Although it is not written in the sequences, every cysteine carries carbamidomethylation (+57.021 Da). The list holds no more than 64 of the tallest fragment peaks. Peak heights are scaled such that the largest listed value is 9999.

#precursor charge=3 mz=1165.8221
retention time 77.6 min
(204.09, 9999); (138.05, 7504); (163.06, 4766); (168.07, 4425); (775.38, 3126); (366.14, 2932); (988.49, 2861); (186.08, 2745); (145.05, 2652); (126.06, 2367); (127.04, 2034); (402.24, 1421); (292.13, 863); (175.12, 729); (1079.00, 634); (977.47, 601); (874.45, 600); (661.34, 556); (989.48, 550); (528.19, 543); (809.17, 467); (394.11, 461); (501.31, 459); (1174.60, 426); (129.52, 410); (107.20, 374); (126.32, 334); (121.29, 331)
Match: YQTLN[+1540.5285]CSVNVNCVNIR as its M+1 isotope (highly likely, 90%)
Elemental formula: C138H228N28O72S2; Calculated monoisotopic mass: 3493.4482 Da; Share of listed intensity explained: 73%; Backbone bonds with an ion: 9 of 15; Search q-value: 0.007; Protein: Integrin alpha-6 (ITGA6, P23229); Location: 962-977; Taxon: Homo sapiens; Precursor neutral mass: 3494.444 Da (M+1 peak)
Fragment ions: {"oxonium HexNAc": 204.09, "oxonium HexNAc fragment": 138.05, "oxonium HexNAc-2H2O": 168.07, "y6": 775.38, "oxonium HexHexNAc": 366.14, "y8": 988.49, "oxonium HexNAc-H2O": 186.08, "y3": 402.24, "b2": 292.13, "y1": 175.12, "Y1²⁺": 1079.00, "Y0²⁺": 977.47, "y7": 874.45, "y5": 661.34, "oxonium Hex2HexNAc": 528.19, "y4": 501.31, "y10": 1174.60}

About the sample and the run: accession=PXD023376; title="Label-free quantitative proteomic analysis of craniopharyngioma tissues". The sample analysed here came from Homo sapiens. Label-free proteomic comparison of the two craniopharyngioma subtypes, adamantinomatous (ACP) and papillary (PCP), using frozen tumor tissue. Six ACP and six PCP tumors were each analysed by single-run LC-MS/MS to find subtype-associated protein changes. Sample conditions: material: tumor tissue; clinical group: adamantinomatous craniopharyngioma. Proteolysis: trypsin. For these measurements the instrument was Q Exactive Plus and fragmentation was done by HCD.